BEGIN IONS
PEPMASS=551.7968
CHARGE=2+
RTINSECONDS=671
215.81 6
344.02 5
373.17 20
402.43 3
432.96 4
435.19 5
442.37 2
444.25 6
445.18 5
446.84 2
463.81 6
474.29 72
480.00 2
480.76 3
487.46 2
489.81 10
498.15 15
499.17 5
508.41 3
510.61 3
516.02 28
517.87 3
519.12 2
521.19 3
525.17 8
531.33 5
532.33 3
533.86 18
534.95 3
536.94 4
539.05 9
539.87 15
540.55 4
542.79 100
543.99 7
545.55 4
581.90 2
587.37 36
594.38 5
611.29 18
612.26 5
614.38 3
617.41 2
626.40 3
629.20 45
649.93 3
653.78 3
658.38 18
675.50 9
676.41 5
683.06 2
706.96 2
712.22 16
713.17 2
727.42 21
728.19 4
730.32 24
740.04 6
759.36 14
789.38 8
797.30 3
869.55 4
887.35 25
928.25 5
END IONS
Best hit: SQQTAITPTR (very strong)
Molecular formula: C45H79N15O17
Intensity explained: 63%
Backbone bonds with an ion: 6 of 9
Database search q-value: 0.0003
Protein match: Proline--tRNA ligase (proS, B2UL92)
Organism: Akkermansia muciniphila
Residues the ladder does not order: S1-Q2, P8-R10
Explained peaks: 542.79 = p-18(2+), 474.29 = y4, 629.20 = b6, 587.37 = y5, 516.02 = b5, 887.35 = y8, 730.32 = b7, 373.17 = y3, 658.38 = y6, 611.29 = b6-18, 712.22 = b7-18, 498.15 = b5-18, 759.36 = y7, 344.02 = b3

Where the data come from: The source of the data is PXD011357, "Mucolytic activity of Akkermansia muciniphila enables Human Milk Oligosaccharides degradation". Material from Akkermansia muciniphila ATCC BAA-835 was analysed. Experimental condition: strain: Muc T (ATCC BAA-835); material: cells; genotype: wild type; medium: basal medium with 0.5% purified mucin; time: 15 h. Proteolysis was carried out with trypsin. Instrument and fragmentation method: LTQ Orbitrap, CID. Low-resolution MS/MS; allow 0.5 m/z on fragment masses.